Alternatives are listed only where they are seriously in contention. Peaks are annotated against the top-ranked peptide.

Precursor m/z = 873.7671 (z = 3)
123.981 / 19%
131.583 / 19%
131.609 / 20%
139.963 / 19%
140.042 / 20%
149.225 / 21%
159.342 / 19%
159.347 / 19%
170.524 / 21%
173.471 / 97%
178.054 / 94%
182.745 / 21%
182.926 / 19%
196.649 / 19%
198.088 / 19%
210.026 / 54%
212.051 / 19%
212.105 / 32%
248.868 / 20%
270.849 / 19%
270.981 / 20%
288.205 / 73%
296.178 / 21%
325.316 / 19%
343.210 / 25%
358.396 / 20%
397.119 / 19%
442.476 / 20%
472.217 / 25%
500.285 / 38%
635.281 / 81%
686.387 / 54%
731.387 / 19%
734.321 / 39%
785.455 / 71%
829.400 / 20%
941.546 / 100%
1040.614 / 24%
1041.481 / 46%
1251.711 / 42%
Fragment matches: 941.546 is y(9)+, 635.281 is b(6)+, 288.205 is y(2)+, 785.455 is y(7)+, 686.387 is y(6)+, 1251.711 is y(12)+, 734.321 is PFC(+57.02)TID internal, 500.285 is y(4)+, 472.217 is b(5)+, 1040.614 is y(10)+
Sequences that fit:
  (+57.02)-AASANYPFC(+57.02)TIDPNVGVVSVPDIR - 0.25

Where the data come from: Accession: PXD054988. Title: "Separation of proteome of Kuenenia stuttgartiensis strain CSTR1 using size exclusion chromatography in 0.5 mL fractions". Species of origin: Candidatus Kuenenia stuttgartensis. Conditions of this sample: run type: fraction series; strain: CSTR1; material: cell extract; extract: size exclusion fraction F18 (0.5 mL); fraction: F18. The digesting enzyme was trypsin. Acquired on Orbitrap Fusion with HCD.